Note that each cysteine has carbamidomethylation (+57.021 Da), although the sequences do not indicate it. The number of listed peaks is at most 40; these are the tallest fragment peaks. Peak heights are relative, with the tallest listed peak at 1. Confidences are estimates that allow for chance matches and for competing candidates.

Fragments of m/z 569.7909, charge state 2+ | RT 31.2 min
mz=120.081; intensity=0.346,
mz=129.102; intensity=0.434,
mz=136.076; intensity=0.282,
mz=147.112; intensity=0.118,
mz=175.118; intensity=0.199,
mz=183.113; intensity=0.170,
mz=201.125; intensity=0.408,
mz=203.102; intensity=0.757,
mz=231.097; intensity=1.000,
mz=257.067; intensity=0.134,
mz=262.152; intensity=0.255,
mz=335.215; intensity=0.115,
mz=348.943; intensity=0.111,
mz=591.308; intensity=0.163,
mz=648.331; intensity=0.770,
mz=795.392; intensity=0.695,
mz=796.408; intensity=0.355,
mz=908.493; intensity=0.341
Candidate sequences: {"TELFGISESR": "99%"}
Modified residues: none | Calculated monoisotopic mass: 1137.5666 Da | Bond coverage: 6 of 9 | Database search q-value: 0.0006 | Neutral mass: 1137.567 Da | Residues whose order the peaks leave open: T1-E2, I6-E8
Annotation:
ion	m/z
immonium F	120.081
y1	175.118
int. IS-H2O	183.113
int. IS	201.125
a2	203.102
b2	231.097
y2	262.152
y5	591.308
y6	648.331
y7	795.392
y8	908.493

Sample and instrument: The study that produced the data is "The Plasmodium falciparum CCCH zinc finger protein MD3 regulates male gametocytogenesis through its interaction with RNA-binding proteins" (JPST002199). Recorded for this sample: organism: Plasmodium falciparum. Proteolysis: trypsin. Fragmentation: HCD.